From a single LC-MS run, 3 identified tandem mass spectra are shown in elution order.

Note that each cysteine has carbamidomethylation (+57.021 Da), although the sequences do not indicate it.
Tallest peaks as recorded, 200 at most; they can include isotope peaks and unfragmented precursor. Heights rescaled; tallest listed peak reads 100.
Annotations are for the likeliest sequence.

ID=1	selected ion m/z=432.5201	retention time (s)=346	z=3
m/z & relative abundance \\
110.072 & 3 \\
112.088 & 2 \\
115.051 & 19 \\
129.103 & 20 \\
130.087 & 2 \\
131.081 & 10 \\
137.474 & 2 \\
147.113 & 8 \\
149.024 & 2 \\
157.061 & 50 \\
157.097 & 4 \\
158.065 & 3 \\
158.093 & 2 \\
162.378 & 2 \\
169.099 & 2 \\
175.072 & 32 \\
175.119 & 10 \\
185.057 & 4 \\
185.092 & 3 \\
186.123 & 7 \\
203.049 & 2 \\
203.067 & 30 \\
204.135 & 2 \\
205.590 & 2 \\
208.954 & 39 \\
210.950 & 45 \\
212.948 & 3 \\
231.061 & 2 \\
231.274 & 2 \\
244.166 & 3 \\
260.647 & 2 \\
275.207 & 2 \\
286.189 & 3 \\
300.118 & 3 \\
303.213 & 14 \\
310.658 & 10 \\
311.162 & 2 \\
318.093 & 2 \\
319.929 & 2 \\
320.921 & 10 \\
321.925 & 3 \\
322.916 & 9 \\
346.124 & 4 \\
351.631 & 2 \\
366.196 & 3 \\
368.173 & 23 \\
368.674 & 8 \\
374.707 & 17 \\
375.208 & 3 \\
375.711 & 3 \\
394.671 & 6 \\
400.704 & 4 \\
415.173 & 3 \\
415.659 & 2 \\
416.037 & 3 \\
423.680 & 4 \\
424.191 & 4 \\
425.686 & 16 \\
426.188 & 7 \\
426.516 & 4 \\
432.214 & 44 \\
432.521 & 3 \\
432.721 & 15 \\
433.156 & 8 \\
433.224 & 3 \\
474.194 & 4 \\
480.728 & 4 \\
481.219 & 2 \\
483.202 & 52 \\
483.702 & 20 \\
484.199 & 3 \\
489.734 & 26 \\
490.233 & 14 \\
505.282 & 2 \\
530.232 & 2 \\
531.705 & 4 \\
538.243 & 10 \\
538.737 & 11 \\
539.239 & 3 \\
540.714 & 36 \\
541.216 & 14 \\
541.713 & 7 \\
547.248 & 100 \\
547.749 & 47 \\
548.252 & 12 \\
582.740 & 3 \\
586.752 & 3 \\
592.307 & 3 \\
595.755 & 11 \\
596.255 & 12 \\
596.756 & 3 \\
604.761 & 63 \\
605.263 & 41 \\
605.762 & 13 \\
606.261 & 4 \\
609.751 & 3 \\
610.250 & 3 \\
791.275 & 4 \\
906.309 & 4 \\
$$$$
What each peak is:
* 147.113 = y1
* 303.213 = y2
* 592.307 = y5
* 374.707 = y6^2
* 489.734 = y8^2
* 547.248 = y9^2
* 604.761 = y10^2
* 203.067 = b2
* 318.093 = b3
* 791.275 = b7
* 129.103 = y1-H2O
* 130.087 = y1-NH3
* 286.189 = y2-NH3
* 366.196 = y6-NH3^2
* 480.728 = y8-H2O^2
* 481.219 = y8-NH3^2
* 538.243 = y9-H2O^2
* 538.737 = y9-NH3^2
* 595.755 = y10-H2O^2
* 185.057 = b2-H2O
* 175.072 = a2
* 426.516 = prec-H2O^3
* 432.521 = prec^3
* 231.061 = int. DD
* 474.194 = int. DDRS
* 112.088 = imm. R-NH3
* 375.208 = y6^2 M+1
* 375.711 = y6^2 M+2
* 490.233 = y8^2 M+1
* 539.239 = y9-NH3^2 M+1
* 547.749 = y9^2 M+1
* 548.252 = y9^2 M+2
* 596.255 = y10-H2O^2 M+1
* 596.756 = y10-H2O^2 M+2
* 605.263 = y10^2 M+1
* 605.762 = y10^2 M+2
* 606.261 = y10^2 M+3
Assignment: SDDDDRSSDRK (confidence 99%)

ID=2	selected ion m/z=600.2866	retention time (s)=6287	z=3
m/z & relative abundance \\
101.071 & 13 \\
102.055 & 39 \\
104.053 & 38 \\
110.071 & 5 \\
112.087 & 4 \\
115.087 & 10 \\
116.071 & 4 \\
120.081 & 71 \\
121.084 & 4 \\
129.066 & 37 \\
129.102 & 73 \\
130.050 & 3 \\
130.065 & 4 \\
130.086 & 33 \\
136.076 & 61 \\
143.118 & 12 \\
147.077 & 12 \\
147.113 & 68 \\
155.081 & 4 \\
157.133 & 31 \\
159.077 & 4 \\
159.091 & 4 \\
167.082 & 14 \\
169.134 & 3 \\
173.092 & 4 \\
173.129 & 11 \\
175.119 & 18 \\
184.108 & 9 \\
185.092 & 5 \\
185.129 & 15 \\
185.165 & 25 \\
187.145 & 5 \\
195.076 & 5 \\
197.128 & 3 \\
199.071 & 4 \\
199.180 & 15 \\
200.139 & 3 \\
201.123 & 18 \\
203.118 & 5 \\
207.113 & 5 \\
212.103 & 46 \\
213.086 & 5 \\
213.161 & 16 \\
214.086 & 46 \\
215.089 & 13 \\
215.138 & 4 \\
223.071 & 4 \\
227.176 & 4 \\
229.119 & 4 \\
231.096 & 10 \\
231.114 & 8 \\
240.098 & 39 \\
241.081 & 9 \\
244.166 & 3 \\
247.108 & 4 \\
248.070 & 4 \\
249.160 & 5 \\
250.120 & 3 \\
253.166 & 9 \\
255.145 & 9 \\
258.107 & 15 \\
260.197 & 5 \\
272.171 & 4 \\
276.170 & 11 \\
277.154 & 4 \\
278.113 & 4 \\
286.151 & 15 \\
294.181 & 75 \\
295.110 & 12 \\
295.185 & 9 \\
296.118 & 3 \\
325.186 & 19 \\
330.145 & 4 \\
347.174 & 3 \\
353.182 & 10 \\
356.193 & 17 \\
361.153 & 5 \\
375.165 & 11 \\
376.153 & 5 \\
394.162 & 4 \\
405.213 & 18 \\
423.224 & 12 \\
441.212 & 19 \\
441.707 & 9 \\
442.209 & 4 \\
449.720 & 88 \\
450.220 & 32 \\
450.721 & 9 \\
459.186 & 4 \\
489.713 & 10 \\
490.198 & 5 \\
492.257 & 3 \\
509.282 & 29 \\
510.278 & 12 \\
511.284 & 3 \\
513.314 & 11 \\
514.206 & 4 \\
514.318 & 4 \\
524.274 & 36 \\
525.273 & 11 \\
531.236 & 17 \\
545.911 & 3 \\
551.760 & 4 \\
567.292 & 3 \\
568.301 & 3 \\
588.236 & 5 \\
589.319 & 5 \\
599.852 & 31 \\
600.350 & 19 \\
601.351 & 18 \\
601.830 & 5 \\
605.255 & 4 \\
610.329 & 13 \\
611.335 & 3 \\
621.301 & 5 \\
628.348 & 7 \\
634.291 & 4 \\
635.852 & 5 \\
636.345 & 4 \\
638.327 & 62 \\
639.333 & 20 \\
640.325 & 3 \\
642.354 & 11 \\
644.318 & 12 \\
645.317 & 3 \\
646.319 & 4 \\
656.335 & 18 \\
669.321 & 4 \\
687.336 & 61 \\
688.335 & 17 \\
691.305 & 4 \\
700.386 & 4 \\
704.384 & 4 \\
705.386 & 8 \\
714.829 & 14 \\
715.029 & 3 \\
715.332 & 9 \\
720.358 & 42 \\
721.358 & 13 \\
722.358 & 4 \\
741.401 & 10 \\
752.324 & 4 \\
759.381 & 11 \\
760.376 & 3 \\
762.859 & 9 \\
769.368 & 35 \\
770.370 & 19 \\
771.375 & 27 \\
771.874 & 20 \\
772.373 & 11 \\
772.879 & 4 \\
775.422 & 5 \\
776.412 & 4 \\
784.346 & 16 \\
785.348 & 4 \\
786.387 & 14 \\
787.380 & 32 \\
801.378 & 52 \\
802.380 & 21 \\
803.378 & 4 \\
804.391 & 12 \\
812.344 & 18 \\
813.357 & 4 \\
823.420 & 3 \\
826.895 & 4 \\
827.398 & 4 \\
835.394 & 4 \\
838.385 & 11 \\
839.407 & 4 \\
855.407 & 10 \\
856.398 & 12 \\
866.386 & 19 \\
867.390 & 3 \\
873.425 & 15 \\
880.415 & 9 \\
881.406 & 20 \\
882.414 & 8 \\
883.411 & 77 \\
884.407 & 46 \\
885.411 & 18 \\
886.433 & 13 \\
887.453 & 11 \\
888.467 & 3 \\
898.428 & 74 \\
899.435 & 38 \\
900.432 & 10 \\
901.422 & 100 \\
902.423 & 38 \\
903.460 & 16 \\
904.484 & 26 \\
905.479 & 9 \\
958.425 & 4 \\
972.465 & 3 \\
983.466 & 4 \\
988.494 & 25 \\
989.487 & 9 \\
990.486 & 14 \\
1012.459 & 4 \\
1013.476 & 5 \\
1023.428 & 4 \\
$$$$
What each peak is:
* 147.113 = y1
* 294.181 = y2
* 423.224 = y3
* 524.274 = y4
* 687.336 = y5
* 801.378 = y6
* 898.428 = y7
* 449.720 = y7^2
* 714.829 = y11^2
* 771.375 = y12^2
* 835.394 = y13^2
* 258.107 = b2
* 656.335 = b5
* 787.380 = b6
* 901.422 = b7
* 129.102 = y1-H2O
* 130.086 = y1-NH3
* 276.170 = y2-H2O
* 277.154 = y2-NH3
* 405.213 = y3-H2O
* 669.321 = y5-H2O
* 784.346 = y6-NH3
* 880.415 = y7-H2O
* 881.406 = y7-NH3
* 441.212 = y7-NH3^2
* 762.859 = y12-NH3^2
* 826.895 = y13-NH3^2
* 240.098 = b2-H2O
* 241.081 = b2-NH3
* 353.182 = b3-H2O
* 509.282 = b4-H2O
* 255.145 = b4-H2O^2
* 638.327 = b5-H2O
* 769.368 = b6-H2O
* 883.411 = b7-H2O
* 102.055 = a1
* 759.381 = a6
* 873.425 = a7
* 184.108 = int. NP-CO
* 212.103 = int. NP
* 213.086 = int. TE-H2O
* 231.096 = int. TE
* 250.120 = int. NY-CO
* 278.113 = int. NY
* 286.151 = int. RE
* 375.165 = int. PNY
* 376.153 = int. YTE-H2O
* 394.162 = int. YTE
* 531.236 = int. REMN
* 605.255 = int. PNYTE
* 752.324 = int. PNYTEF
* 101.071 = imm. Q
* 104.053 = imm. M
* 112.087 = imm. R-NH3
* 120.081 = imm. F
* 136.076 = imm. Y
* 121.084 = imm. F M+1
* 295.185 = y2 M+1
* 450.220 = y7^2 M+1
* 450.721 = y7^2 M+2
* 525.273 = y4 M+1
* 639.333 = b5-H2O M+1
* 688.335 = y5 M+1
* 715.332 = y11^2 M+1
* 770.370 = b6-H2O M+1
* 771.874 = y12^2 M+1
* 772.373 = y12^2 M+2
* 772.879 = y12^2 M+3
* 785.348 = y6-NH3 M+1
* 802.380 = y6 M+1
* 803.378 = y6 M+2
* 827.398 = y13-NH3^2 M+1
* 882.414 = y7-NH3 M+1
* 884.407 = b7-H2O M+1
* 885.411 = b7-H2O M+2
* 899.435 = y7 M+1
* 900.432 = y7 M+2
* 902.423 = b7 M+1
Assignment: EQIREMNPNYTEFK (confidence 99%)

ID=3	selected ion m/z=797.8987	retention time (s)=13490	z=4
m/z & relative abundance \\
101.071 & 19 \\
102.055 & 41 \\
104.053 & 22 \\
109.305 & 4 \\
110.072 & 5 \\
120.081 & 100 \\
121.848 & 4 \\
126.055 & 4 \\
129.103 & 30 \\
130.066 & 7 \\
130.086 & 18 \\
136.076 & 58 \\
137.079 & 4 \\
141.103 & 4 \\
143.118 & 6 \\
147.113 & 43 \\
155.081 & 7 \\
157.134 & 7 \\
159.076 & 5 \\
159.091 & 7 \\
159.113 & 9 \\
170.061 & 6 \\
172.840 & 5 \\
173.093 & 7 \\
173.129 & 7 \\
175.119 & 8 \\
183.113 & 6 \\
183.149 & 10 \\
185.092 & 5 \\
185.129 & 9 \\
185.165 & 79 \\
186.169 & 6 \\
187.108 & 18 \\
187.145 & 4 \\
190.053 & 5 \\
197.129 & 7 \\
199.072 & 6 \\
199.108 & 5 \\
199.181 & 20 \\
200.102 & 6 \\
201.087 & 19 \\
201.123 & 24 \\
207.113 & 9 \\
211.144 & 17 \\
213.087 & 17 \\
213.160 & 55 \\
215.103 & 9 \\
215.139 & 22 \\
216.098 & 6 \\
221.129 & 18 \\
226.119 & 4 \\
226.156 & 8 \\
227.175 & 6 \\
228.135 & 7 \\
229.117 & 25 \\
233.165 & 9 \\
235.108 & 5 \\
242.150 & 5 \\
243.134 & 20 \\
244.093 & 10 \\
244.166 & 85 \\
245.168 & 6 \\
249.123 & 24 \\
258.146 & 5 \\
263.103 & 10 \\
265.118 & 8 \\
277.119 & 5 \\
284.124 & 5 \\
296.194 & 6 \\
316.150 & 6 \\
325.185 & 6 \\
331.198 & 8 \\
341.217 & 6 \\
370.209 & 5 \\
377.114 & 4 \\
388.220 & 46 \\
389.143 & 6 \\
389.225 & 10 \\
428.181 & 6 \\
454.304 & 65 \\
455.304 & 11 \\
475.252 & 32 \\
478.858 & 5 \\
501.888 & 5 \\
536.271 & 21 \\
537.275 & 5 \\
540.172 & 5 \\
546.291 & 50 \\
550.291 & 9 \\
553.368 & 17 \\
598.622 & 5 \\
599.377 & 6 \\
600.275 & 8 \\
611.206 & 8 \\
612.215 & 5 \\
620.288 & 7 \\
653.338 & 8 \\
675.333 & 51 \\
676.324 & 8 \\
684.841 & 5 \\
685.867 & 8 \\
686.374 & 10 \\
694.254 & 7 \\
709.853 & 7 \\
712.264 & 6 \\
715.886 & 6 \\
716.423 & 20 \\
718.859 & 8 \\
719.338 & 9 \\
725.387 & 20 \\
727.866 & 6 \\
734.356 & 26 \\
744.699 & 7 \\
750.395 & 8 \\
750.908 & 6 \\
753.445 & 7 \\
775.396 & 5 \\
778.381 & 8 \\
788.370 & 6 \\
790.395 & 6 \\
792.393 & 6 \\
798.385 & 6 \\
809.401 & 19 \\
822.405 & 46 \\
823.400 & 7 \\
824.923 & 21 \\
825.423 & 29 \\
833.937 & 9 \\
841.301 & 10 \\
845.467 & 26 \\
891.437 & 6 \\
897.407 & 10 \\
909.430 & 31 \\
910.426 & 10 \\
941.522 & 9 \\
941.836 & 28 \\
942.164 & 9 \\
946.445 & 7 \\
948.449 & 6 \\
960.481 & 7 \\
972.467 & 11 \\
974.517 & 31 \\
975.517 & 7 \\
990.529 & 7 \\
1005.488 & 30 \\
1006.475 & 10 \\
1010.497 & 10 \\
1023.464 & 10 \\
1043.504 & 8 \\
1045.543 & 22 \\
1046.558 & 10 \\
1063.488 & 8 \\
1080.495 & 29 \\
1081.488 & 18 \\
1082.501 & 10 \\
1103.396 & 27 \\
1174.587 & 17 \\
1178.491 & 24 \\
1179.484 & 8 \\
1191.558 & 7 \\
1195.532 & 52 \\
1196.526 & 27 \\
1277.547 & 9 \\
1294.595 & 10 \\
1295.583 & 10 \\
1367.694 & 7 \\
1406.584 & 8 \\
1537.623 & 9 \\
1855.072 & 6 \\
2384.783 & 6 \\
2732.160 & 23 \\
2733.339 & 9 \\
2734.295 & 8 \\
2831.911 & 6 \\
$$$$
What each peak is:
* 147.113 = y1
* 331.198 = y3
* 388.220 = y4
* 475.252 = y5
* 546.291 = y6
* 675.333 = y7
* 822.405 = y8
* 909.430 = y9
* 1023.464 = y10
* 1080.495 = y11
* 1195.532 = y12
* 1294.595 = y13
* 213.160 = b2
* 990.529 = b10
* 833.937 = b16^2
* 129.103 = y1-H2O
* 130.086 = y1-NH3
* 370.209 = y4-H2O
* 891.437 = y9-H2O
* 1063.488 = y11-NH3
* 1178.491 = y12-NH3
* 1277.547 = y13-NH3
* 715.886 = b14-H2O^2
* 824.923 = b16-H2O^2
* 825.423 = b16-NH3^2
* 185.165 = a2
* 216.098 = int. ASG
* 316.150 = int. SVE
* 101.071 = imm. Q
* 102.055 = imm. E
* 104.053 = imm. M
* 110.072 = imm. H
* 120.081 = imm. F
* 186.169 = a2 M+1
* 389.225 = y4 M+1
* 910.426 = y9 M+1
* 1179.484 = y12-NH3 M+1
* 1196.526 = y12 M+1
Assignment: LVSQTGPVHAPIFTMSVEVDGNSFEASGPSK (confidence 90%); alternatively LVSQTGPVHAPIFTMSVEVDGNSFEASGSPK (confidence 5%)
Another precursor seems to contribute: CDTYATEFDLEAEEYVPLPK (3+, m/z 797.37): y2 244.166, b3 377.114, y4 454.304, y5 553.368, b6 712.264, b7 841.301, y8 974.517, b9 1103.396

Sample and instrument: Species of origin: Homo sapiens. Sample conditions: material: cell line; strain: OVISE. The digestion used trypsin. Fragmentation | HCD.